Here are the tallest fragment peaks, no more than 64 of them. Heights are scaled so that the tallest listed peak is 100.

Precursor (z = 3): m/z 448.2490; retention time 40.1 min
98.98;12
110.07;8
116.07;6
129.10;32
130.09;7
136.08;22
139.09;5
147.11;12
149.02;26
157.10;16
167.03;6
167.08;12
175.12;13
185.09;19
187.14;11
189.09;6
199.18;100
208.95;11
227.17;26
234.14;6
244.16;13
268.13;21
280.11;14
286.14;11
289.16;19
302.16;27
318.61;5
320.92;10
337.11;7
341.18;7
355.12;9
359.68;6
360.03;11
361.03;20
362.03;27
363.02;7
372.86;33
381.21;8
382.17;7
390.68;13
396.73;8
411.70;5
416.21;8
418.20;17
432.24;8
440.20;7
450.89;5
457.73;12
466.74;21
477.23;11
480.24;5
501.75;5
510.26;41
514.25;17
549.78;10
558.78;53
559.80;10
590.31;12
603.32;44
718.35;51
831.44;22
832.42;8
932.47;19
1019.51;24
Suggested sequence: ILPSTIDGKENR (very strong)
Molecular formula: C57H99N17O20
Theoretical neutral mass: 1341.7252 Da
Error: -0.0 ppm
Backbone bonds with an ion: 9 of 11
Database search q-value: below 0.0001
Protein's organism: Bacillus atrophaeus
Residues whose order the peaks leave open: G8-K9
Fragment ions: int. PS-28 at 157.10; int. PS-18 at 167.08; y1 at 175.12; int. PS at 185.09; int. ST at 189.09; a2 at 199.18; b2 at 227.17; int. PST-18 at 268.13; int. PST at 286.14; y2 at 289.16; y5(2+) at 302.16; y6(2+) at 359.68; y10(3+) at 372.86; y7(2+) at 416.21; y3 at 418.20; y8-18(2+) at 457.73; y8(2+) at 466.74; y9-17(2+) at 501.75; y9(2+) at 510.26; int. PSTID at 514.25; y10-18(2+) at 549.78; y10(2+) at 558.78; y5 at 603.32; y6 at 718.35; y7 at 831.44; y8 at 932.47; y9 at 1019.51

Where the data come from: The analysed material came from Bacillus atrophaeus ATCC 9372. Experimental condition: strain: ATCC 9372; material: spores; extract: SDS-PAGE single band, trypsin digest. The peptides come from proteins digested with trypsin. Source instrument: Q Exactive HF.